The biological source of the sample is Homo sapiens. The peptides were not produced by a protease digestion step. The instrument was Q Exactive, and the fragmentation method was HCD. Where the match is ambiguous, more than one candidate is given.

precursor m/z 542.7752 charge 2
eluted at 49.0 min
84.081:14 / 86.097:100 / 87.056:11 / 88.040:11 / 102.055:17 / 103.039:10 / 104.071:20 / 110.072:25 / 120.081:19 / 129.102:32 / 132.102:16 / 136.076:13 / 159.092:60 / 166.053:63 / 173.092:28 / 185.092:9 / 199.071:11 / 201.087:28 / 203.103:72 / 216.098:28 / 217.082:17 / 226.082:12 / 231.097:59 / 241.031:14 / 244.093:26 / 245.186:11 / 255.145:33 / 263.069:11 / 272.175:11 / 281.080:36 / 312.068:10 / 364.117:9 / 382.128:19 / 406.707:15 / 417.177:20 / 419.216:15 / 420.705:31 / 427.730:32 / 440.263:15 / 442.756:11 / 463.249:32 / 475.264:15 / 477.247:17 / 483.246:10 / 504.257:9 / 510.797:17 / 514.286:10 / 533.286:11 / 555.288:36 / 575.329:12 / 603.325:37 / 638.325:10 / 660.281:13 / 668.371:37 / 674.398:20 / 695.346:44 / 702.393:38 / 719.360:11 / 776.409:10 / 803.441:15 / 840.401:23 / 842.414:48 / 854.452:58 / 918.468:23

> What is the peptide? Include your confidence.
TEWLDGKHV
P(correct): 0.99

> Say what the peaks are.
ion	m/z
Imm-K-NH3	84.081
Imm-L/I	86.097
Imm-D	88.040
Imm-E	102.055
Imm-H	110.072
Imm-W	159.092
a2	203.103
b2	231.097
y2	255.145
b3	417.177
y7-NH3 2+	419.216
y7 2+	427.730
y4	440.263
y8-H2O 2+	483.246
y5	555.288
y6	668.371
y7	854.452
Further peaks fit a co-eluting peptide: REFAVVTDM[Oxidation], 2+, precursor 542.26. Ions: y1 166.053, y2 281.080, y3 382.128, b4 504.257, b5 603.325, b6 702.393, b7 803.441, b8 918.468